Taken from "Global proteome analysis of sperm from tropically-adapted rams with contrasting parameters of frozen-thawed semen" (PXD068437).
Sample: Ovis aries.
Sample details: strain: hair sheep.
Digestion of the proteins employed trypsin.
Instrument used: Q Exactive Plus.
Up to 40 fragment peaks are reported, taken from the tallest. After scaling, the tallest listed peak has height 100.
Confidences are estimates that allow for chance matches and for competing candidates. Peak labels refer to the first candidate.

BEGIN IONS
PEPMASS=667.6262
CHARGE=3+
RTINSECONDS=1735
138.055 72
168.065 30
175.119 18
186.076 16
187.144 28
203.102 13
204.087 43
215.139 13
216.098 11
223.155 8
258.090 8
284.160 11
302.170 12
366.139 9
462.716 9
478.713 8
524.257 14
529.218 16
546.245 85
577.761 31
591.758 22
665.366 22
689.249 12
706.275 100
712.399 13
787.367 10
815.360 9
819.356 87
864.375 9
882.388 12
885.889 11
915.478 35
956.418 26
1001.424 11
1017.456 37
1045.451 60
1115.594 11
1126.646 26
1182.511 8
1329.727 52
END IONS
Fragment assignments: {"175.119": "y1+", "546.245": "y4+", "706.275": "y5+", "819.356": "y6+", "956.418": "y7+", "478.713": "y7++", "885.889": "y13++", "524.257": "b4+", "882.388": "b7+", "1045.451": "b8+", "1182.511": "b9+", "591.758": "b9++", "529.218": "y4-NH3+", "689.249": "y5-NH3+", "864.375": "b7-H2O+", "203.102": "a2+", "1017.456": "a8+", "258.090": "internal-PC(cam)"}
Peptide: TEHRPC(cam)TYHLC(cam)PC(cam)NR [0.99]
Modified residues: carbamidomethylation on C6, carbamidomethylation on C11 and carbamidomethylation on C13 | Chemical formula: C81H125N29O25S3 | Error: +0.2 ppm | Intensity explained: 53% | Cleavages seen: 8 of 14 | Observed mass: 1999.857 Da | Residues whose order the peaks leave open: T1-E2, H3-R4, P5-T7, P12-N14